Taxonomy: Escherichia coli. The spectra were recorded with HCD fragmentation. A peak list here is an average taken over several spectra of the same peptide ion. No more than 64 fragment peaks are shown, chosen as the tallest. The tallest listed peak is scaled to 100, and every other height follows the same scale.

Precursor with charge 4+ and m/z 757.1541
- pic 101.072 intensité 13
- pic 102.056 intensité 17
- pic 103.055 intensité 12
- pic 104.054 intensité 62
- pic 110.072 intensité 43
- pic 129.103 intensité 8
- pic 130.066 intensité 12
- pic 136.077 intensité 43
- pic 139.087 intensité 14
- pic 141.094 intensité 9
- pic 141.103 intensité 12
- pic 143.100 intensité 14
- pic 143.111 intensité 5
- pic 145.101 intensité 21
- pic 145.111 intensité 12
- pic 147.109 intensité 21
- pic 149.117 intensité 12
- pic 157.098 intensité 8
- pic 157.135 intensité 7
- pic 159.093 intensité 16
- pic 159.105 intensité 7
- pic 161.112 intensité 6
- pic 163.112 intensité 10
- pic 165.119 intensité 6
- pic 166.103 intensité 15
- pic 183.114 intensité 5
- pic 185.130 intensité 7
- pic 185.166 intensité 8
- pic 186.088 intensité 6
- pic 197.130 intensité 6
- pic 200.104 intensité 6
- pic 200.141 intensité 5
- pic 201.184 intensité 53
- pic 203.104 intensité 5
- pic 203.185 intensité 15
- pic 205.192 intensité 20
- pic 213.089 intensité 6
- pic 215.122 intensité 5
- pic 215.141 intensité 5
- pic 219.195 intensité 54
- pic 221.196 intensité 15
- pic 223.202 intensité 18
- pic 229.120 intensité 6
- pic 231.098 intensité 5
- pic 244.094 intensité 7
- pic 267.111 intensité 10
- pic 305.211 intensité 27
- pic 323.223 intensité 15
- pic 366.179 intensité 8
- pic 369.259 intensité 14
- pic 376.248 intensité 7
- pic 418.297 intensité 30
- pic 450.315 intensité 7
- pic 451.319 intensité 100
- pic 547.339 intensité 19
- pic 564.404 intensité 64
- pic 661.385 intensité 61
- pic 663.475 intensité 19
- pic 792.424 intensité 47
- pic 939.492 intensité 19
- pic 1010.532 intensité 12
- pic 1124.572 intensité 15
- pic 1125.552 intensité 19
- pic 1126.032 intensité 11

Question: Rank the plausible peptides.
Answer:
1. (+304.21)-LENMFANMTEGEVHEVNIVLK(+304.21) [99%]

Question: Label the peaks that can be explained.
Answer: 451.319 [y(1)], 564.404 [y(2)], 104.054 [Imm-M], 661.385 [b(3)], 792.424 [b(4)], 110.072 [Imm-H], 418.297 [b(1)], 305.211 [whole tag], 939.492 [b(5)], 663.475 [y(3)], 547.339 [b(2)], 102.056 [Imm-E], 1124.572 [b(7)], 1010.532 [b(6)], 267.111 [int HE], 366.179 [int EVH], 244.094 [int EN], 213.089 [int TE-H2O], 186.088 [int AN], 229.120 [int EV], 231.098 [int TE], 203.104 [int TE-CO]

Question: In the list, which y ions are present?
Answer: y1, y2 and y3.